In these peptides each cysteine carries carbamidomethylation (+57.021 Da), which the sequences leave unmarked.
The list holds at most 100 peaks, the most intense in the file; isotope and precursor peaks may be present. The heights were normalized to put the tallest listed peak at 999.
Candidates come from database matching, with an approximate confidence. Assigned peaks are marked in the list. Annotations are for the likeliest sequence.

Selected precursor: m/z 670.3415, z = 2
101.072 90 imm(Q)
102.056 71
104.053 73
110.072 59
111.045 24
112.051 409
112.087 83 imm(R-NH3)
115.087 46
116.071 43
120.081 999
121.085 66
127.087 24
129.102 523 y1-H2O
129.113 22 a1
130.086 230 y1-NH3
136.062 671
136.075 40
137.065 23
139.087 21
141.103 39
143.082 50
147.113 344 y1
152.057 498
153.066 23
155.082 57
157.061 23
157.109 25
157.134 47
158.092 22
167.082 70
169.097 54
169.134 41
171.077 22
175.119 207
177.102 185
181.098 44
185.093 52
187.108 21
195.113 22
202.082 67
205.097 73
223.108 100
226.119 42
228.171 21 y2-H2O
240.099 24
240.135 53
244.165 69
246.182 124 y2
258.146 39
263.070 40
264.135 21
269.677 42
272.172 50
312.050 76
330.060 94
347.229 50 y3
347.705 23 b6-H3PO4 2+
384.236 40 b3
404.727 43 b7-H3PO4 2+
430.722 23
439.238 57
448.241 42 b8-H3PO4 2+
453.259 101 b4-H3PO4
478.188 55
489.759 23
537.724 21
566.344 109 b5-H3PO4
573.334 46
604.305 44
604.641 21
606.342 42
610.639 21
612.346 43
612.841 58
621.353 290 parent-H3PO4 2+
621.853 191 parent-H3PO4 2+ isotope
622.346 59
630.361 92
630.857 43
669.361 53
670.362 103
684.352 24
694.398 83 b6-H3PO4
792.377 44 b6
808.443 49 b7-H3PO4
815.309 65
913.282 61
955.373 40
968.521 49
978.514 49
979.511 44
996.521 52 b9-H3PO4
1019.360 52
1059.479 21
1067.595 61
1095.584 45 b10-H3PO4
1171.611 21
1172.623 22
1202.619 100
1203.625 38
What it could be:
1) RLNS(ph)LQNSTVK - 99%
PTMs: phosphorylation on S4
Molecular formula: C52H95N18O21P
Calculated mass: 1338.6657 Da
Backbone bonds with an ion: 5 of 10
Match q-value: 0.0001
Protein match: Transport protein USO1 (NCU03578, Q1K4S8)
Residues: 119-129
Organism: Neurospora crassa
Observed mass: 1338.668 Da
Residues the ladder does not order: R1-N3, S4-Q6, N7-S8

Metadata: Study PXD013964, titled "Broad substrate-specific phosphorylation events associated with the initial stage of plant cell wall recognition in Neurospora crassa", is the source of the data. Biological source: Neurospora crassa. Cleavage enzyme: trypsin. The peptides were measured on Q Exactive.